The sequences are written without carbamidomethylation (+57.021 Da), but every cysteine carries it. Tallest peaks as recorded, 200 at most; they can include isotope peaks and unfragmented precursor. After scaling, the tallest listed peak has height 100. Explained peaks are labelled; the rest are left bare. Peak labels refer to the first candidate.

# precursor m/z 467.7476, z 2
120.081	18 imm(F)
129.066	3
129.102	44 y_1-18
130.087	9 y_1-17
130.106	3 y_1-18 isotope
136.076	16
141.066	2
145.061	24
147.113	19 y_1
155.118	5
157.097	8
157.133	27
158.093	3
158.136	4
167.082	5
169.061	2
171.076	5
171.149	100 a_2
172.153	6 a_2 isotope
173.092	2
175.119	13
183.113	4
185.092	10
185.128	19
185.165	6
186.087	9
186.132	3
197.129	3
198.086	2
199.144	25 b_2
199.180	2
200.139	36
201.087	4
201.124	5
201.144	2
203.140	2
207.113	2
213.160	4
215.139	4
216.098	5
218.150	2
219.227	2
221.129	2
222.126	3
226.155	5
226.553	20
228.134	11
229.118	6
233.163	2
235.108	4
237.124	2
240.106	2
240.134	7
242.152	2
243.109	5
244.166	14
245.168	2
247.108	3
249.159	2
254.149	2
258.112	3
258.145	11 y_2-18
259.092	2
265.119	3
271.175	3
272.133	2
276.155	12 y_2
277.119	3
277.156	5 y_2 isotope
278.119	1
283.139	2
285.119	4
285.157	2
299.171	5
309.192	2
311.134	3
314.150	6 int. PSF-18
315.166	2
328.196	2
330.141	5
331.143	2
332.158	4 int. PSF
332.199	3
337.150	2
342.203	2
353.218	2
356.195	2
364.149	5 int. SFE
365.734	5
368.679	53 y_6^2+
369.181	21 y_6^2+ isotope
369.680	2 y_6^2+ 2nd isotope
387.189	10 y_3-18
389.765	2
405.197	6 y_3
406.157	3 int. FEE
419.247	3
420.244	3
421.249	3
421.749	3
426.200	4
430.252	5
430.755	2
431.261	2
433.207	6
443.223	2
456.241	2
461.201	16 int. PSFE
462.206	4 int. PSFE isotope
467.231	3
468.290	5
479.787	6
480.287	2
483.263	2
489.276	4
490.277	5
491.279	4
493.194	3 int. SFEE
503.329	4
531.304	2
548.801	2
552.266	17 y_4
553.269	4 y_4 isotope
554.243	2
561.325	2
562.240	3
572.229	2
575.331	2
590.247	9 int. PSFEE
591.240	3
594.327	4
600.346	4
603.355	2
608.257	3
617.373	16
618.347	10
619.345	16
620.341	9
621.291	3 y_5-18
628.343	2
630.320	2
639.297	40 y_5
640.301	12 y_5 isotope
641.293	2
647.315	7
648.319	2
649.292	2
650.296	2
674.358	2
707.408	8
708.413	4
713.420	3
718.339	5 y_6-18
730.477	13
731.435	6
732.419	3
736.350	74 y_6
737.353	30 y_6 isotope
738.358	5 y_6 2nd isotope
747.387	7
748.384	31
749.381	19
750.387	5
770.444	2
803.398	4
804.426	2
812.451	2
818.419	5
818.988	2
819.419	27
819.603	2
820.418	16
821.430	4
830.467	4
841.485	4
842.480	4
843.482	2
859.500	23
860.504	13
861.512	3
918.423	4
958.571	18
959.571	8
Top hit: VVPSFEEK, 99%
Modified residues: none | Calculated monoisotopic mass: 933.4807 Da | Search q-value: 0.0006 | From protein: Hydrogenase, Fe-only (Ferpe_0862, H9UBT3) | Taxon: Fervidobacterium pennivorans | Peptide ends: one end was not made by the enzyme

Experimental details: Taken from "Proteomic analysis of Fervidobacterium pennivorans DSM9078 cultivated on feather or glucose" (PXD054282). Sample organism: Fervidobacterium pennivorans DSM 9078. Sample details: strain: DSM 9078; genome: CP003260. Proteolysis was carried out with trypsin. The instrument in this experiment was Orbitrap Exploris 480.